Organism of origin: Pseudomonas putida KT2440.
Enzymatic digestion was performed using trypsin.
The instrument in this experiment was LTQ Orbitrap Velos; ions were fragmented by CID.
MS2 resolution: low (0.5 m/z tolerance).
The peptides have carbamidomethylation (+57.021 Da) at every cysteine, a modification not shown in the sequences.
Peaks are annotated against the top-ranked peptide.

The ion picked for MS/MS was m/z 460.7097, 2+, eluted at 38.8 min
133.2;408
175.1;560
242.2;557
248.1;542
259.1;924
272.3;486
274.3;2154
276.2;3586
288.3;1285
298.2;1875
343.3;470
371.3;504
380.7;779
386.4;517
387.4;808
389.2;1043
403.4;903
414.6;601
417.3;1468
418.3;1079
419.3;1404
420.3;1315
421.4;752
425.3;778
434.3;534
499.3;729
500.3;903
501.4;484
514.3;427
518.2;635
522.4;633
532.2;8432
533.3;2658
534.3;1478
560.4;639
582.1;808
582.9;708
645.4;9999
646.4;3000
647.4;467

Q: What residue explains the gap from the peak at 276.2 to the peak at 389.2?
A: The interval measures 113.0 and matches leucine or isoleucine (L/I), residue mass 113.1.

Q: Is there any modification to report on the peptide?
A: No, none to report.

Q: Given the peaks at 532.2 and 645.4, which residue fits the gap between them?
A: Subtraction gives 113.2, which matches the residue mass of leucine or isoleucine (L/I) (113.1).

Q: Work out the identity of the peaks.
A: y1 at 175.1 | a2 at 248.1 | b2-NH3 at 259.1 | b2 at 276.2 | y2 at 288.3 | b3-H2O at 371.3 | b3 at 389.2 | y6++ at 403.4 | y3 at 417.3 | y4-H2O at 514.3 | y4 at 532.2 | y4 isotope at 533.3 | y5 at 645.4 | y5 isotope at 646.4

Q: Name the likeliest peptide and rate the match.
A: DCLDELR
How sure: high

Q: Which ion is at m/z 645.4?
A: The annotation at m/z 645.4 is y5, which stands for the last 5 residues (LDELR), charge 1+.